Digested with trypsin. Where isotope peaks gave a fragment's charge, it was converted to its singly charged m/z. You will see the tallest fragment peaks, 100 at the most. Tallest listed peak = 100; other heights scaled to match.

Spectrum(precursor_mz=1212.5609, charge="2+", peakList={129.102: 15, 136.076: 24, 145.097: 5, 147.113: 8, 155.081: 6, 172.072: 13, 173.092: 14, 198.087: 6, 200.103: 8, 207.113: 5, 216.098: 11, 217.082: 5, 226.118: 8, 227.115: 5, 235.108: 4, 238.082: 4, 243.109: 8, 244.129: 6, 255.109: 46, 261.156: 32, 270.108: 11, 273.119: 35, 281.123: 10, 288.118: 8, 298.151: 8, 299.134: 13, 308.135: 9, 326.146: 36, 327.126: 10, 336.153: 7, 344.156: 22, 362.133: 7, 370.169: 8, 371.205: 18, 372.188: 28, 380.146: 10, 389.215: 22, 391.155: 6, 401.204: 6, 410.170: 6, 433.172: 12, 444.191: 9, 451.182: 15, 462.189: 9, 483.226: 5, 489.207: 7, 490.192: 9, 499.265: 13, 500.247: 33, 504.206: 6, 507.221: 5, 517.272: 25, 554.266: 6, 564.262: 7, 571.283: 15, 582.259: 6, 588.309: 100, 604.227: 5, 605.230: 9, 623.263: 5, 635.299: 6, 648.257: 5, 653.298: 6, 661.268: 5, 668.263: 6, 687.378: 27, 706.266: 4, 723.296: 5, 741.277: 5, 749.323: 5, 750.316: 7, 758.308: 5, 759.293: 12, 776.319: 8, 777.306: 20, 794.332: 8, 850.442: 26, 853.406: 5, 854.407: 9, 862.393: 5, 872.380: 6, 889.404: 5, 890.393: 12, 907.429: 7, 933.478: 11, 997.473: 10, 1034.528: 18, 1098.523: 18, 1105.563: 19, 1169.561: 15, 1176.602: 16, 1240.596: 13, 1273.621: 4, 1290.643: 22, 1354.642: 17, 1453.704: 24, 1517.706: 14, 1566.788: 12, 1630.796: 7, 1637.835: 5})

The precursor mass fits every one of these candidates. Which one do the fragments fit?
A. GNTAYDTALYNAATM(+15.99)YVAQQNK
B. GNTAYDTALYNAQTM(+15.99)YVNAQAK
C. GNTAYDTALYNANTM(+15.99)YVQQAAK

Answer: A

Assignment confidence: high
Explained peaks: 147.113 [y1], 261.156 [y2], 389.215 [y3], 517.272 [y4], 588.309 [y5], 687.378 [y6], 850.442 [y7], 997.473 [y8], 1098.523 [y9], 1169.561 [y10], 1240.596 [y11], 1354.642 [y12], 1517.706 [y13], 1630.796 [y14], 172.072 [b2], 273.119 [b3], 344.156 [b4], 507.221 [b5], 723.296 [b7], 794.332 [b8], 129.102 [y1-H2O], 244.129 [y2-NH3], 371.205 [y3-H2O], 372.188 [y3-NH3], 499.265 [y4-H2O], 500.247 [y4-NH3], 571.283 [y5-NH3], 933.478 [y8-CH4SO], 1034.528 [y9-CH4SO], 1105.563 [y10-CH4SO], 1176.602 [y11-CH4SO], 1290.643 [y12-CH4SO], 1453.704 [y13-CH4SO], 1566.788 [y14-CH4SO], 1637.835 [y15-CH4SO], 255.109 [b3-H2O], 326.146 [b4-H2O], 489.207 [b5-H2O], 490.192 [b5-NH3], 706.266 [b7-NH3], 776.319 [b8-H2O], 777.306 [b8-NH3], 889.404 [b9-H2O], 890.393 [b9-NH3], 145.097 [int. TA-CO], 155.081 [int. TA-H2O], 173.092 [int. TA], 198.087 [int. NT-H2O], 200.103 [int. AQ], 207.113 [int. AY-CO], 216.098 [int. NT], 217.082 [int. DT], 235.108 [int. AY], 243.109 [int. QN], 270.108 [int. DTA-H2O], 288.118 [int. DTA], 336.153 [int. TAY], 362.133 [int. YDT-H2O], 380.146 [int. YDT], 401.204 [int. DTAL], 451.182 [int. TAYD], 136.076 [Y immonium]